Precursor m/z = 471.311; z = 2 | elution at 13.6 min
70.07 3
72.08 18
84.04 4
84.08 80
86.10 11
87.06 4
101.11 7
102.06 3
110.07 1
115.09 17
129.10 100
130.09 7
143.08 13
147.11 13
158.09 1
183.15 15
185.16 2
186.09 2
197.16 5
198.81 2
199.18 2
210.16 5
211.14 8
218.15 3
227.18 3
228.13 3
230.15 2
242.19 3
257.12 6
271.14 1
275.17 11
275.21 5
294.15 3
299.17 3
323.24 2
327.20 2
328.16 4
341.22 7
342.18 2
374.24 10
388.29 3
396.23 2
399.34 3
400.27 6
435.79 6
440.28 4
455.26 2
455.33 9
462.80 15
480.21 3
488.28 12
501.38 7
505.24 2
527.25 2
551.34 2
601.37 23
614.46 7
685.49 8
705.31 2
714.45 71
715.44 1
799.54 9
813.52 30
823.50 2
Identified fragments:
147.11: y1
218.15: y2
275.17: y3
374.24: y4
488.28: y5
601.37: y6
714.45: y7
813.52: y8
129.10: y1-H2O
130.09: y1-NH3
210.16: b2-H2O
211.14: b2-NH3
323.24: b3-H2O
101.11: a1
462.80: p-NH3++
228.13: internal VGA
271.14: internal NVG
327.20: internal LNV
341.22: internal ILN
342.18: internal NVGA
440.28: internal VILN
72.08: imm(V)
84.08: imm(K-NH3)
86.10: imm(L/I)
87.06: imm(N)
Peptide call: KVILNVGAK (prob. 0.99)
Mods: none
Calculated mass: 940.6070 Da
Explained intensity: 72%
Cleavages seen: 8 of 8
Protein match: Guanine nucleotide-exchange factor SEC12 (SMACR_06448, A0A8S8ZIM4)
Location: 602-610
Protein's organism: Sordaria macrospora

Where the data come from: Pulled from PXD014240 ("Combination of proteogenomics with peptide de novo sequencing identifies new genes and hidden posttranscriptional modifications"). Sample: Sordaria macrospora. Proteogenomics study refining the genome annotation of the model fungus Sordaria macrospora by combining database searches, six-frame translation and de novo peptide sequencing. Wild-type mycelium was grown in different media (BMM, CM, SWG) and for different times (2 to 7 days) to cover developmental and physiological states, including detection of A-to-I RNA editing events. The sample: strain: R19027 (wild type); genotype: wild type; genome: PRJNA391581; material: mycelium; time: 7 days; medium: BMM liquid medium; method: trypsin digestion, pH 8. The protease here was trypsin.